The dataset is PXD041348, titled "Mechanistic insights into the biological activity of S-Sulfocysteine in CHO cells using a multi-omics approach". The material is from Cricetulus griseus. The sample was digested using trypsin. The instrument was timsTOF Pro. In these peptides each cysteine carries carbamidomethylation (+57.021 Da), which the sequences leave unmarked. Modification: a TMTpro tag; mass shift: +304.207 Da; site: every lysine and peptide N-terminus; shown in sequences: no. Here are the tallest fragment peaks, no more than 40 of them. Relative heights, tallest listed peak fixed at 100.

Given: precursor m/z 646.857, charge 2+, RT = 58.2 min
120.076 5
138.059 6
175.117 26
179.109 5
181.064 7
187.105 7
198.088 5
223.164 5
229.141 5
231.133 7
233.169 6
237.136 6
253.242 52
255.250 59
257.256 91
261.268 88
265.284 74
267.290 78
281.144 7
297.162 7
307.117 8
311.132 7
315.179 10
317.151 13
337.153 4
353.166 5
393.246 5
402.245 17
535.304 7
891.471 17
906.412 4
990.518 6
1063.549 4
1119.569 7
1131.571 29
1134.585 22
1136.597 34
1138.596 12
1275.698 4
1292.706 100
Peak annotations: y1 +R at 175.117 | y3 +VQ at 402.245 | b2 +TE at 535.304 | b5 +LQD at 891.471 | parent at 1292.706
Peptide call: TELQDVQR
Match probability: 35%
Close rivals: other, 65%
Neutral mass: 1291.699 Da